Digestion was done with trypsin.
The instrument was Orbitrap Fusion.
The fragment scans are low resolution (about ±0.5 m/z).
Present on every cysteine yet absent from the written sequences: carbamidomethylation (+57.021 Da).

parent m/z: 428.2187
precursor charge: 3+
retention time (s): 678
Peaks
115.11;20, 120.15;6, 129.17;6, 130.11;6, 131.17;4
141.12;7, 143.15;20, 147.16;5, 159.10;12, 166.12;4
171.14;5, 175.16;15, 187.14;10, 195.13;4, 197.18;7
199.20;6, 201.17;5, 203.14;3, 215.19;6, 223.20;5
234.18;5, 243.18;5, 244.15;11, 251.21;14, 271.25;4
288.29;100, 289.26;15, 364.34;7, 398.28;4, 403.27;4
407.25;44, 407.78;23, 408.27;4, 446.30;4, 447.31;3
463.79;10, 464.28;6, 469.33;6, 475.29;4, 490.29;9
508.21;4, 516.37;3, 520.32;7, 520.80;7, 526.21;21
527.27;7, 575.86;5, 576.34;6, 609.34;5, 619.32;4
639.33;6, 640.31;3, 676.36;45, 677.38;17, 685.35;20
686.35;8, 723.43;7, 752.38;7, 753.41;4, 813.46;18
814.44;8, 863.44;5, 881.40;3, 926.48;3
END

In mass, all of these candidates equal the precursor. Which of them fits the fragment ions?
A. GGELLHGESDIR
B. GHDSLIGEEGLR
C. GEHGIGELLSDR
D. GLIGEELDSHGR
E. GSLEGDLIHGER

GGELLHGESDIR (A). A count of matched b and y ions gives 13 for A, 5 for B, 3 for C, 5 for D and 2 for E.

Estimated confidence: 99%
Ions assigned:
  115.11 b2
  175.16 y1
  244.15 b3
  271.25 y2-NH3
  288.29 y2
  403.27 y3
  407.25 y7^2
  463.79 y8^2
  490.29 y4
  520.32 y9^2
  619.32 y5
  676.36 y6
  677.38 y6+i
  813.46 y7
  814.44 y7+i
  926.48 y8